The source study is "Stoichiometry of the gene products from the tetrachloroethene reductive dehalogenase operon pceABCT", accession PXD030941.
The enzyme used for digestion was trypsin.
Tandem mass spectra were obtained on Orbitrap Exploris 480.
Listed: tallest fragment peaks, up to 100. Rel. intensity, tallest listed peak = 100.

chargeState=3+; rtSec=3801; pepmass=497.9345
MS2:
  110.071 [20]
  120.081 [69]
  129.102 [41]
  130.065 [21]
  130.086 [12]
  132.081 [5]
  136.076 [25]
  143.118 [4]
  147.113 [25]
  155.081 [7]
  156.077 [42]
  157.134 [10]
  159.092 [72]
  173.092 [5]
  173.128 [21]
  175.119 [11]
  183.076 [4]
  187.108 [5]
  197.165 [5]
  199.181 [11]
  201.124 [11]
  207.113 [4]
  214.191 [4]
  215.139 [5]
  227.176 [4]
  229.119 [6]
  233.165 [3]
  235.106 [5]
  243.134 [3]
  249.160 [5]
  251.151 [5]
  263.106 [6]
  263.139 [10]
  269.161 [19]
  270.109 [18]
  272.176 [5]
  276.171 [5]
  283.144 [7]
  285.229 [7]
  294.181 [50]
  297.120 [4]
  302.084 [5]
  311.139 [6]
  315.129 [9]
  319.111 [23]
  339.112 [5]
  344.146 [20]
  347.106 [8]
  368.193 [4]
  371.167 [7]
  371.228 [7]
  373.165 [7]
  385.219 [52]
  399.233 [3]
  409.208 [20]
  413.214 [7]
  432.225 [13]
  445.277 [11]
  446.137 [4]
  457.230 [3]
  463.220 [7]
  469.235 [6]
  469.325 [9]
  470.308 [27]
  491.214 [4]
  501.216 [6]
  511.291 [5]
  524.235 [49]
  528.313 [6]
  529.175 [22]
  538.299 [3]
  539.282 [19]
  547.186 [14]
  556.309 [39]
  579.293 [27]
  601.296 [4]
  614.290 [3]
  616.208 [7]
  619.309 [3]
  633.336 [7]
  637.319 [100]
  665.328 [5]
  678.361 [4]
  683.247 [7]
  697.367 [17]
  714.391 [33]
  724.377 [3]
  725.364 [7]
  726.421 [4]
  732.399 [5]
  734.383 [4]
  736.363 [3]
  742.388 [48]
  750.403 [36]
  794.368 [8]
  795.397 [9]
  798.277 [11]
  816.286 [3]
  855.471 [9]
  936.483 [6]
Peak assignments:
147.113 y1 +K
294.181 y2 +F
409.208 y3 +D
524.235 y4 +D
637.319 y5 +I
750.403 y6 +L
936.483 y7 +W
371.228 b3 +KIE
556.309 b5 +GQ
742.388 b6 +W
855.471 b7 +L
129.102 y1-H2O
130.086 y1-NH3
276.171 y2-H2O
619.309 y5-H2O
732.399 y6-H2O
538.299 b5-H2O
539.282 b5-NH3
724.377 b6-H2O
725.364 b6-NH3
214.191 a2
528.313 a5
714.391 a6
199.181 internal LI-CO
201.124 internal ID-CO
215.139 internal IE-CO
227.176 internal LI
229.119 internal ID
243.134 internal IE
297.120 internal EGQ-H2O
315.129 internal EGQ
344.146 internal IDD
457.230 internal LIDD
491.214 internal IDDF
120.081 imm F
159.092 imm W
Potential peptides:
1) KIEGQWLIDDFK | almost certain, 99%
Calculated mass: 1490.7769 Da
Bond coverage: 8 of 11
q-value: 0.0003
Observed mass: 1490.782 Da
Stretches of unproven order: K1-E3, G4-Q5